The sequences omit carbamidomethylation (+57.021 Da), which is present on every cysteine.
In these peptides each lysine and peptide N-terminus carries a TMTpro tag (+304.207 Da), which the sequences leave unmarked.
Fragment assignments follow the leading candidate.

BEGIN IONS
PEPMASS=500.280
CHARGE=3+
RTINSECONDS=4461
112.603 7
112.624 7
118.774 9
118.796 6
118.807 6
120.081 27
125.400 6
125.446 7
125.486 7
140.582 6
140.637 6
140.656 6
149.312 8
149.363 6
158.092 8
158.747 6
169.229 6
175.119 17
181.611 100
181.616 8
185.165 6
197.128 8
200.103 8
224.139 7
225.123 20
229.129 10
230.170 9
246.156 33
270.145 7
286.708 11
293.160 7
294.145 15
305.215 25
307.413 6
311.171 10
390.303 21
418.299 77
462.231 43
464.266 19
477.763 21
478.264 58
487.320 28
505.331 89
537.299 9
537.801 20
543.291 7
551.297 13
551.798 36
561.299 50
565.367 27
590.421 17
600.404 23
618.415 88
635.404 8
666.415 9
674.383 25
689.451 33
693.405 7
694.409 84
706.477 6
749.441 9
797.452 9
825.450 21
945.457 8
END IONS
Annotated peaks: {"y1": 175.119, "y2": 246.156, "y4": 462.231, "y5": 561.299, "y6": 674.383, "b1": 418.299, "b2": 565.367, "b3": 694.409, "b4": 825.450, "y1-NH3": 158.092, "y2-NH3": 229.129, "y5-H2O": 543.291, "a1": 390.303, "a3": 666.415, "a4": 797.452, "imm(F)": 120.081, "whole tag": 305.215}
Best match: LFEMLVSEAR (confidence 99%)
Modifications: only the fixed ones | Chemical formula: C61[13C]7H112N14[15N]2O19S | Calculated mass: 1497.8186 Da | Intensity explained: 38% | Protein's organism: Homo sapiens | Measured neutral mass: 1497.818 Da

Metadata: The biological material was derived from Homo sapiens. The proteins were cleaved with trypsin. Acquisition details: instrument Orbitrap Eclipse, fragmentation HCD.